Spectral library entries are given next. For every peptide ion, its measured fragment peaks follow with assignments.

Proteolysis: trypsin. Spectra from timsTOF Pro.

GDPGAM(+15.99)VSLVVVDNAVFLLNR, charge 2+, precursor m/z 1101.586
245.0936; 3 | 402.2449; 9 <y3> | 421.2509; 2 | 444.2275; 3 |
472.2178; 3 <int. PGAM(+15.99)V> | 481.1994; 2 <b6-CH4SO> | 528.2905; 2 | 545.2054; 3 <b6> |
546.2865; 2 | 574.2932; 2 | 595.2701; 3 | 633.2603; 3 |
644.2700; 9 <b7> | 654.3099; 3 | 662.3943; 4 <y5> | 663.3926; 5 |
672.3441; 2 | 689.3860; 2 | 732.3089; 3 | 735.3129; 2 |
757.3811; 2 | 761.4577; 2 <y6> | 768.7770; 2 | 787.9049; 2 |
827.3716; 2 | 844.3877; 8 <b9> | 869.5153; 2 | 872.4722; 2 |
874.3797; 2 | 880.4501; 2 | 886.4901; 3 | 904.0067; 3 |
934.4489; 3 | 943.4567; 5 <b10> | 946.5334; 4 <y8> | 981.4755; 2 |
997.0141; 2 | 1007.0605; 2 <y19-NH3++> | 1008.0326; 2 | 1042.5309; 9 <b11> |
1062.5828; 5 | 1064.0588; 3 <y20-H2O++> | 1065.5193; 3 | 1070.0762; 3 |
1072.5638; 3 | 1075.0288; 2 | 1077.3522; 5 | 1079.5337; 3 |
1095.5153; 2 | 1104.3744; 2 | 1141.6056; 2 <b12> | 1142.5774; 3 |
1160.6300; 9 <y10> | 1167.7045; 2 | 1183.5724; 3 | 1184.6100; 3 |
1194.5760; 2 | 1259.7062; 8 <y11> | 1377.6854; 3 | 1414.6458; 11 |
1657.9556; 2 <y15> | 2030.1060; 35 <y19> | 2184.1501; 8 | 2202.1492; 100 <precursor>
How sure: very high, 99%

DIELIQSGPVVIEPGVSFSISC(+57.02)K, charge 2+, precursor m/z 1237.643
357.1738; 2 | 358.1591; 5 <b3> | 394.1763; 10 <y3> | 415.1844; 3 |
453.2358; 2 <b4-H2O> | 473.2440; 2 | 476.1454; 3 | 530.3246; 2 |
532.3337; 2 | 584.3231; 8 <b5> | 596.3434; 2 | 621.3781; 2 |
633.2880; 2 | 642.2706; 2 | 712.3810; 6 <b6> | 714.3893; 2 |
741.3675; 3 <y6> | 754.3718; 2 | 771.4163; 4 <a7> | 781.4121; 3 <b7-H2O> |
782.5363; 2 | 799.4127; 5 <b7> | 814.3171; 4 | 828.3986; 8 <y7> |
829.4598; 2 | 838.4300; 2 <y16++> | 853.5440; 2 | 856.4323; 2 <b8> |
871.4752; 2 | 882.9775; 3 | 886.3872; 2 | 929.4630; 3 |
945.9861; 2 <y18++> | 946.4758; 4 | 946.6673; 2 | 962.0460; 2 |
987.5509; 2 | 1003.0280; 2 | 1013.4846; 2 | 1060.5681; 3 |
1081.5311; 4 <y10> | 1082.4406; 2 | 1091.4907; 2 | 1126.0962; 3 |
1136.4592; 3 | 1137.5659; 2 | 1151.6205; 5 <b11> | 1160.6157; 3 |
1184.6100; 2 | 1198.6013; 2 | 1202.2358; 2 | 1204.1096; 2 |
1205.6522; 3 | 1210.5724; 4 <y11> | 1230.0392; 2 | 1240.1122; 4 |
1264.7120; 4 <b12> | 1323.6578; 4 <y12> | 1396.7529; 2 | 1618.8574; 3 <y15> |
1676.8660; 2 | 2456.2593; 8 | 2474.2769; 100 <precursor> | 2475.1157; 7
How sure: very high, 99%

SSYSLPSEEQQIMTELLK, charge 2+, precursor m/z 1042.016
320.1215; 4 <b3-H2O> | 357.1736; 3 | 367.1644; 1 | 373.2746; 3 <y3> |
407.1541; 11 <b4-H2O> | 416.2206; 1 | 425.1718; 7 <b4> | 435.2375; 1 |
443.1738; 2 | 484.2174; 2 | 485.1994; 1 | 492.2234; 2 |
492.2452; 5 | 502.2259; 9 | 502.3241; 2 <y4> | 510.2529; 14 <a5> |
520.2388; 19 <b5-H2O> | 538.2498; 14 <b5> | 580.3682; 2 | 599.2970; 3 |
603.3705; 4 <y5> | 617.2938; 4 <b6-H2O> | 624.2432; 2 | 635.3011; 2 <b6> |
643.2591; 1 | 656.3246; 7 | 699.2846; 2 | 699.3036; 1 |
722.3126; 2 | 734.4130; 11 <y6> | 754.3444; 2 | 756.8752; 1 |
762.3491; 2 | 829.9333; 5 <y14++> | 833.3574; 2 <b8-H2O> | 839.3276; 2 |
847.4995; 2 <y7> | 849.4920; 3 | 851.3458; 3 | 851.3672; 4 <b8> |
855.3861; 4 | 874.3469; 4 | 913.9265; 2 | 951.4272; 2 |
975.5566; 4 <y8> | 983.9960; 1 | 995.4045; 2 | 1025.5072; 2 |
1027.5542; 2 | 1031.4602; 1 | 1034.4891; 5 | 1044.5321; 2 |
1061.5219; 1 | 1103.6180; 5 <y9> | 1128.4813; 2 | 1232.6587; 4 <y10> |
1502.6345; 1 | 1545.7803; 66 <y13> | 1658.8546; 10 <y14> | 1745.9023; 6 <y15> |
1908.9762; 6 <y16> | 2061.8279; 4 | 2064.0254; 10 | 2083.0159; 100 <precursor>
How sure: very high, 99%